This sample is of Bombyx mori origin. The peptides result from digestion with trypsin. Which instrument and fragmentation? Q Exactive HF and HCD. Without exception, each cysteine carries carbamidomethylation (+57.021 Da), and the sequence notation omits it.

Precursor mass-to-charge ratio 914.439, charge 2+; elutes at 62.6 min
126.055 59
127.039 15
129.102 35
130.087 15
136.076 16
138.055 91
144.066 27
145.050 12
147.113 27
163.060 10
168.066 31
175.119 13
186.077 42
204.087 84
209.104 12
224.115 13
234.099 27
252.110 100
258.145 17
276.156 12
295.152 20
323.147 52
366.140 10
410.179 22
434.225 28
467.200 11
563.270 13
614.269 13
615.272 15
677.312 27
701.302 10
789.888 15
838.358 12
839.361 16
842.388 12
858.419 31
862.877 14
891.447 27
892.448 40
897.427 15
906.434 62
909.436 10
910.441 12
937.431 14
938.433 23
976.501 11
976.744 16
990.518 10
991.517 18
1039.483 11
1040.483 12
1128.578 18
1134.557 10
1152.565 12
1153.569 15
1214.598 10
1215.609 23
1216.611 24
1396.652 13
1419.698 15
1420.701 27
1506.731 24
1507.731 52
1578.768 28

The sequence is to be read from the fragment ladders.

For precursor m/z 914.439 and charge 2+: neutral mass 1826.863 Da.

In the y series, reading runs from the C-terminus and begins at water plus a proton (19.018):
y1 147.113: +128.095 = K
y2 276.156: +129.043 = E
y4 434.225: +158.069 = a mass that would fit A + S, or G + T
y5 563.270: +129.045 = E
y6 677.312: +114.042 = N
y8 891.447: +214.135 = a mass that would fit L/I + T
y9 990.518: +99.071 = V
y11 1214.598: +224.080 = a mass that would fit H + S
Last y ion to whole peptide (MH+): 613.27 = a gap (residues unknown)

b series | from N-terminus | start H+ (1.007):
b ion 252.110: +251.103 = a mass that would fit H + N
b ion 323.147: +71.037 = A
b ion 410.179: +87.032 = S
b ion 467.200: +57.021 = G
b ion 614.269: +147.069 = F
b ion 701.302: +87.033 = S
b ion 838.358: +137.056 = H
b ion 937.431: +99.073 = V

So far the sequence reads (251.103 Da)ASGFSHV(214.135 Da)NE(158.069 Da)EK, with masses in place of the unread parts.

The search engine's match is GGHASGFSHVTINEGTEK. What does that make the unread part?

251.103: GGH, 251.102 by calculation
214.135: TI, 214.132 by calculation
158.069: GT, 158.069 by calculation
Total: 1826.855 Da calculated, 1826.863 Da from the precursor.

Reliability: secure, 99%
Ion assignments: y1 at 147.113, y2 at 276.156, y4 at 434.225, y5 at 563.270, y6 at 677.312, y8 at 891.447, y9 at 990.518, y11 at 1214.598, b3 at 252.110, b4 at 323.147, b5 at 410.179, b6 at 467.200, b7 at 614.269, b8 at 701.302, b9 at 838.358, b10 at 937.431, y1-H2O at 129.102, y1-NH3 at 130.087, y2-H2O at 258.145, b3-H2O at 234.099, a3 at 224.115, a4 at 295.152, a10 at 909.436, a10 13C at 910.441